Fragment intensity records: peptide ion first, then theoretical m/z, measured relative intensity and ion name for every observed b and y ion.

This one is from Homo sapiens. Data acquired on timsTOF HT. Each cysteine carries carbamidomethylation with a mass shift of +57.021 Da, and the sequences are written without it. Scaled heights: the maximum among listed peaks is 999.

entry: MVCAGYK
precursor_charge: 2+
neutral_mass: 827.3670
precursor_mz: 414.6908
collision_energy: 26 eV
MZ	Relative intensity	annotation
310.176	389	y2
367.198	337	y3
391.147	203	b3
438.235	999	y4
598.265	273	y5
697.334	534	y6
END

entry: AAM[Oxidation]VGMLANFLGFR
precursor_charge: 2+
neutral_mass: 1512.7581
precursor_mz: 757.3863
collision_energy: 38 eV
MZ	Relative intensity	annotation
290.117	999	b3
446.207	930	b5
639.361	689	y5
761.368	723	b8
824.441	861	y7
937.525	534	y8
1125.587	482	y10
1224.656	534	y11
END

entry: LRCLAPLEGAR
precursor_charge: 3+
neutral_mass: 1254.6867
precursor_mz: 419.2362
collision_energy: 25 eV
MZ	Relative intensity	annotation
303.178	470	y3
356.202	490	b6²⁺
430.223	999	b3
432.220	554	y4
543.307	316	b4
545.304	503	y5
614.344	226	b5
642.357	419	y6
953.524	148	b8
END

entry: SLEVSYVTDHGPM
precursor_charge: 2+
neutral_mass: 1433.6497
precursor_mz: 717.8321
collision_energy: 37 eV
MZ	Relative intensity	annotation
330.166	999	b3
441.191	257	y4
516.266	495	b5
657.266	403	y6
756.334	321	y7
919.398	422	y8
1006.430	321	y9
1105.498	623	y10
1234.541	458	y11
END

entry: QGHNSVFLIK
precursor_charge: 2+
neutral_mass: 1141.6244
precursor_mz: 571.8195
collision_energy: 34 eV
MZ	Relative intensity	annotation
260.197	419	y2
323.146	298	b3
373.281	283	y3
437.189	123	b4
520.349	315	y4
524.221	233	b5
619.418	226	y5
623.290	559	b6
706.450	362	y6
770.358	999	b7
820.493	753	y7
883.442	434	b8
957.552	223	y8
996.526	94	b9
1014.573	52	y9
END

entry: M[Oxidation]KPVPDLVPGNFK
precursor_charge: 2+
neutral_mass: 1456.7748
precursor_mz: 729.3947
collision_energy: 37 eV
MZ	Relative intensity	annotation
276.138	310	b2
294.181	77	y2
373.190	21	b3
408.224	24	y3
465.246	94	y4
472.259	311	b4
562.298	999	y5
569.312	21	b5
661.367	110	y6
684.339	53	b6
774.451	93	y7
797.423	55	b7
889.478	81	y8
896.491	212	b8
986.531	442	y9
993.544	17	b9
1050.565	22	b10
1085.599	39	y10
1164.608	23	b11
1182.652	517	y11
1310.747	47	y12
1311.677	13	b12
END

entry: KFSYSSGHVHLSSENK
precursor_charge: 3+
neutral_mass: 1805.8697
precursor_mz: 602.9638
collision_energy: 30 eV
MZ	Relative intensity	annotation
261.156	289	y2
407.706	603	y7²⁺
447.709	842	b8²⁺
477.230	627	y4
497.243	982	b9²⁺
525.770	694	y9²⁺
564.262	537	y5
622.315	735	b11²⁺
641.313	206	y12²⁺
665.831	999	b12²⁺
677.346	561	y6
700.330	636	b6
757.352	405	b7
766.360	759	y14²⁺
773.868	454	b14²⁺
814.405	694	y7
830.889	479	b15²⁺
839.895	553	y15²⁺
894.410	380	b8
913.474	297	y8
993.479	826	b9
1050.533	215	y9
1107.554	239	y10
END

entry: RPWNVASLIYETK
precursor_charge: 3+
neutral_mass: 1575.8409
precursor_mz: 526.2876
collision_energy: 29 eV
MZ	Relative intensity	annotation
248.160	381	y2
254.161	236	b2
377.203	200	y3
440.240	213	b3
540.266	400	y4
554.283	999	b4
653.350	340	y5
653.352	858	b5
724.389	472	b6
766.435	186	y6
811.421	291	b7
853.467	354	y7
924.504	427	y8
924.505	272	b8
END

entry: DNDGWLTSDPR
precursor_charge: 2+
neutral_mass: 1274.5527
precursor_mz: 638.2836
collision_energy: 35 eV
MZ	Relative intensity	annotation
230.077	308	b2
272.172	999	y2
345.104	334	b3
387.199	178	y3
402.126	217	b4
474.231	239	y4
575.278	530	y5
588.205	352	b5
688.362	799	y6
701.289	278	b6
802.337	165	b7
874.442	391	y7
931.463	317	y8
1046.490	195	y9
1160.533	178	y10
END